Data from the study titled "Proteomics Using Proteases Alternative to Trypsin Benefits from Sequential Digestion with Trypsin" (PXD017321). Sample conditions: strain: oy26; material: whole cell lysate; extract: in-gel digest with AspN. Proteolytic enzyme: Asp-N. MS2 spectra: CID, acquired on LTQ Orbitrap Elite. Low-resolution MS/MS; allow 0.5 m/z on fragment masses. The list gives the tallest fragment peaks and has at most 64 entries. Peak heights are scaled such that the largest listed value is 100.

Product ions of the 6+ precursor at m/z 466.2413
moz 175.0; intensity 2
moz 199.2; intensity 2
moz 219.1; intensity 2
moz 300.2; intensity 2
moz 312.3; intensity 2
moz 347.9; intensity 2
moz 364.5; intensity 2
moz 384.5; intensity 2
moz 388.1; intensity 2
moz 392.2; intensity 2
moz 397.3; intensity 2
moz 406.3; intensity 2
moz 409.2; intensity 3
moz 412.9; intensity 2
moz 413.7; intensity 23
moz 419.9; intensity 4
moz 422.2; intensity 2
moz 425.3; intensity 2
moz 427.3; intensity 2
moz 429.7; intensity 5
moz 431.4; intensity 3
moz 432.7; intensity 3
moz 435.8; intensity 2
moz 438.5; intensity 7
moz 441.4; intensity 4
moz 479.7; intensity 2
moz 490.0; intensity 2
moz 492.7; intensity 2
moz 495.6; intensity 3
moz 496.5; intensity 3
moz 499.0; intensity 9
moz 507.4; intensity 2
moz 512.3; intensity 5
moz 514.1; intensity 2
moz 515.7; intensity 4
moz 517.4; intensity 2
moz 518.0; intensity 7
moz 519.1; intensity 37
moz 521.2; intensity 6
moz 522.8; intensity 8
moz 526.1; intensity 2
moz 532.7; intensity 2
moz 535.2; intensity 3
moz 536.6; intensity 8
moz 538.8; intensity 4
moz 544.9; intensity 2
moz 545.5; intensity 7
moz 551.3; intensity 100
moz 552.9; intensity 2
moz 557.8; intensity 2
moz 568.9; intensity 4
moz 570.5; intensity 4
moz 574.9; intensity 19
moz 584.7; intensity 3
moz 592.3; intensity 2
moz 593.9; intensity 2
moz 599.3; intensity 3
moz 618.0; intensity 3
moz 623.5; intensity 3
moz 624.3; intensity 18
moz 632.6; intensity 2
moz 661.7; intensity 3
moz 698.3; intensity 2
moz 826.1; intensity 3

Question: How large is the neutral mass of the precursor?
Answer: 2791.404 Da, where the mass equals 6 times (m/z − 1.00728).

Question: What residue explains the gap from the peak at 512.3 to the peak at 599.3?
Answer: Subtraction gives 87.0, which matches the residue mass of serine (S) (87.0).

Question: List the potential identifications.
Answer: DSTHEKLIFAPSRYQYEKSSLHR (prob. 0.99)

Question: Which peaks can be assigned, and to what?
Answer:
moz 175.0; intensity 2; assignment none
moz 199.2; intensity 2; assignment none
moz 219.1; intensity 2; assignment none
moz 300.2; intensity 2; assignment none
moz 312.3; intensity 2; assignment none
moz 347.9; intensity 2; assignment none
moz 364.5; intensity 2; assignment none
moz 384.5; intensity 2; assignment none
moz 388.1; intensity 2; assignment none
moz 392.2; intensity 2; assignment none
moz 397.3; intensity 2; assignment none
moz 406.3; intensity 2; assignment none
moz 409.2; intensity 3; assignment none
moz 412.9; intensity 2; assignment none
moz 413.7; intensity 23; assignment none
moz 419.9; intensity 4; assignment none
moz 422.2; intensity 2; assignment none
moz 425.3; intensity 2; assignment y3
moz 427.3; intensity 2; assignment none
moz 429.7; intensity 5; assignment none
moz 431.4; intensity 3; assignment none
moz 432.7; intensity 3; assignment none
moz 435.8; intensity 2; assignment none
moz 438.5; intensity 7; assignment none
moz 441.4; intensity 4; assignment b4
moz 479.7; intensity 2; assignment none
moz 490.0; intensity 2; assignment none
moz 492.7; intensity 2; assignment none
moz 495.6; intensity 3; assignment none
moz 496.5; intensity 3; assignment none
moz 499.0; intensity 9; assignment none
moz 507.4; intensity 2; assignment none
moz 512.3; intensity 5; assignment y4
moz 514.1; intensity 2; assignment none
moz 515.7; intensity 4; assignment none
moz 517.4; intensity 2; assignment none
moz 518.0; intensity 7; assignment none
moz 519.1; intensity 37; assignment none
moz 521.2; intensity 6; assignment none
moz 522.8; intensity 8; assignment none
moz 526.1; intensity 2; assignment none
moz 532.7; intensity 2; assignment none
moz 535.2; intensity 3; assignment none
moz 536.6; intensity 8; assignment b9++
moz 538.8; intensity 4; assignment none
moz 544.9; intensity 2; assignment none
moz 545.5; intensity 7; assignment none
moz 551.3; intensity 100; assignment y13+++
moz 552.9; intensity 2; assignment none
moz 557.8; intensity 2; assignment none
moz 568.9; intensity 4; assignment none
moz 570.5; intensity 4; assignment b5
moz 574.9; intensity 19; assignment none
moz 584.7; intensity 3; assignment none
moz 592.3; intensity 2; assignment none
moz 593.9; intensity 2; assignment none
moz 599.3; intensity 3; assignment y5
moz 618.0; intensity 3; assignment none
moz 623.5; intensity 3; assignment none
moz 624.3; intensity 18; assignment none
moz 632.6; intensity 2; assignment none
moz 661.7; intensity 3; assignment none
moz 698.3; intensity 2; assignment none
moz 826.1; intensity 3; assignment y13++

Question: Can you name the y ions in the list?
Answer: y3, y4, y5 and y13.

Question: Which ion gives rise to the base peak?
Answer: m/z 551.3 represents y13+++, namely the last 13 residues (PSRYQYEKSSLHR), charge 3+.